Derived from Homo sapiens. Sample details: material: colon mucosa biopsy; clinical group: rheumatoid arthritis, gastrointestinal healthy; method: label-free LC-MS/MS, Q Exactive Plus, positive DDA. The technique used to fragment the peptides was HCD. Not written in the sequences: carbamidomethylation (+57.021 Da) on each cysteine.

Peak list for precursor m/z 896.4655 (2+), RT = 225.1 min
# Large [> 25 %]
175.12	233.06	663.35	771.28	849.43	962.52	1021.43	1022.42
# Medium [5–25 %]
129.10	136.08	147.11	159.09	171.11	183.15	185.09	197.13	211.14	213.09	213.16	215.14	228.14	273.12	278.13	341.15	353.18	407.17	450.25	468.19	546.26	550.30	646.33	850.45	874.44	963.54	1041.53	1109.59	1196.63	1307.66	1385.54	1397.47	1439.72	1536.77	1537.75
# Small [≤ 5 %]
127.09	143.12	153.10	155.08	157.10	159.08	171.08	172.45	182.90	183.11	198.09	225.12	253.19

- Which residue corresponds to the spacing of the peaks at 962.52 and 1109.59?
  The gap amounts to 147.07; the matching residue is phenylalanine (F) at residue mass 147.07.

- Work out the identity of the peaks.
  159.09 W immonium, 175.12 y1, 341.15 internal PDQ, 450.25 y3, 646.33 y5-NH3, 663.35 y5, 849.43 y6, 962.52 y7, 1109.59 y8, 1196.63 y9, 1307.66 y10-NH3, 1439.72 y11, 1536.77 y12

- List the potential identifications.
  AALPDQSFLWNVFQR
Match probability: 0.99

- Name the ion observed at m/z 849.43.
  The signal at m/z 849.43 corresponds to y6, namely the last 6 residues (WNVFQR), charge 1+.

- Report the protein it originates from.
  Programmed cell death protein 6 (PDCD6, O75340), residues 20 to 34.

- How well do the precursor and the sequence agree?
  Using the theoretical m/z of 896.4625, one obtains an error of +3.4 ppm.

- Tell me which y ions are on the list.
  y1, y3, y5, y6, y7, y8, y9, y11 and y12.